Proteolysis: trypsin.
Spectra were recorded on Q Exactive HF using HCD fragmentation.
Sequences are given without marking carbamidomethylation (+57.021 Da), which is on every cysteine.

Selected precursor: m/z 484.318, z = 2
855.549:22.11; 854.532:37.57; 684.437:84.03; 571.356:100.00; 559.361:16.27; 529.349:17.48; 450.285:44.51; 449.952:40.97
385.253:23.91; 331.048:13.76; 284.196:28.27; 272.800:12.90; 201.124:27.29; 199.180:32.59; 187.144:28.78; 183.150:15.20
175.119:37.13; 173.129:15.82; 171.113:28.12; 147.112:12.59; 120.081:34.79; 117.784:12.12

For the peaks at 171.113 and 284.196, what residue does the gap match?
The peaks are 113.083 apart, matching leucine or isoleucine (L/I) with residue mass 113.084.

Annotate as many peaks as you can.
- 175.119: y1 +R
- 385.253: y3 +PL
- 571.356: y5 +SV
- 684.437: y6 +I
- 854.532: y8 +GI
- 171.113: b2 +LG
- 284.196: b3 +I
- 173.129: internal-IS-CO
- 201.124: internal-IS

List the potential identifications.
* LGIISVPLR (99%)

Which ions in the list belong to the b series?
b2 and b3.

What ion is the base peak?
For m/z 571.356, the assignment is y5: the last 5 residues (SVPLR), charge 1+.

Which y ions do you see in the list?
y1, y3, y5, y6 and y8.

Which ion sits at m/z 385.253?
The identity of the m/z 385.253 peak is y3: the last 3 residues (PLR), charge 1+.